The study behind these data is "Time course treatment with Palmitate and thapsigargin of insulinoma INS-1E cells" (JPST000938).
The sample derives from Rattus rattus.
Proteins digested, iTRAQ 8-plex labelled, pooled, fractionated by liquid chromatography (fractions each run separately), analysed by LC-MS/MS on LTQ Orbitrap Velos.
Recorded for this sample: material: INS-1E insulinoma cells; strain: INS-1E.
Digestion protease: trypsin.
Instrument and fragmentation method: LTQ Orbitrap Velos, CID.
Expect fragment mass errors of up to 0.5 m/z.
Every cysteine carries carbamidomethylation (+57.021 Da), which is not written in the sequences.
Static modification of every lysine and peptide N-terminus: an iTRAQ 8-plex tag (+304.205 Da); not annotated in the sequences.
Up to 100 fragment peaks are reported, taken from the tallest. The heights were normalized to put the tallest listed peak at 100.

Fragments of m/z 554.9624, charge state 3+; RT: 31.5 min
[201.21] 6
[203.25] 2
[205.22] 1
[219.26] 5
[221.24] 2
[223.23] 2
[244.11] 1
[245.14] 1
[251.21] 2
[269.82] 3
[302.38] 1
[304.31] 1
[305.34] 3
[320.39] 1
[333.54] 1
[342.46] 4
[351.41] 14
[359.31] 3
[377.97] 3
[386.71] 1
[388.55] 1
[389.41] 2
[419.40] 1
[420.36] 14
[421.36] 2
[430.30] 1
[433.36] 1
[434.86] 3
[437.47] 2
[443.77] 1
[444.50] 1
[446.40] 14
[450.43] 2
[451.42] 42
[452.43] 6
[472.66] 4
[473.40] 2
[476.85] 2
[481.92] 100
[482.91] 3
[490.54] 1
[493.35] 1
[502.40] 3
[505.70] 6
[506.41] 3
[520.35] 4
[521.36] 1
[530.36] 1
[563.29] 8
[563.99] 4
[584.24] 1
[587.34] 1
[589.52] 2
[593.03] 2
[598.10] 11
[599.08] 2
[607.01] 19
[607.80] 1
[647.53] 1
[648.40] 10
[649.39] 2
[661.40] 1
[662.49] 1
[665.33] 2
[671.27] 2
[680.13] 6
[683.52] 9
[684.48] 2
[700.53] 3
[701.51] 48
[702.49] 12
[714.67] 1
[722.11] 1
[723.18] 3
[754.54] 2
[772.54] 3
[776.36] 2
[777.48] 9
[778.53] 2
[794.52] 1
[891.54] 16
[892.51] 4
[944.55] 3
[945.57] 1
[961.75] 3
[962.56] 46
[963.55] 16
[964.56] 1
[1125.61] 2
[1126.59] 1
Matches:
1. DIDENAYSK (very strong, 99%)
Error: -4.1 ppm
Cleavages seen: 7 of 8
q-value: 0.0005
From protein: 26S proteasome non-ATPase regulatory subunit 2 (Psmd2, Q4FZT9)
Location: 220-228
Neutral mass: 1661.865 Da
Order not shown by the fragments: I2-D3
Assigned peaks:
- y1, 451.42
- y2^2+, 269.82
- y3, 701.51
- y3^2+, 351.41
- y4, 772.54
- b1, 420.36
- b3, 648.40
- b4, 777.48
- b4^2+, 389.41
- b5, 891.54
- b5^2+, 446.40
- b6, 962.56
- b6^2+, 481.92
- b7, 1125.61
- b7^2+, 563.29
- b8^2+, 607.01
- y2-H2O, 520.35
- y3-H2O, 683.52
- y5-H2O^2+, 434.86
- b6-H2O, 944.55
- b8-H2O^2+, 598.10
- b1 13C, 421.36
- y1 13C, 452.43
- y2-H2O 13C, 521.36
- b3 13C, 649.39
- y3 13C, 702.49
- b4 13C, 778.53
- b5 13C, 892.51
- b6-H2O 13C, 945.57
- b6 13C, 963.55
- b7 13C, 1126.59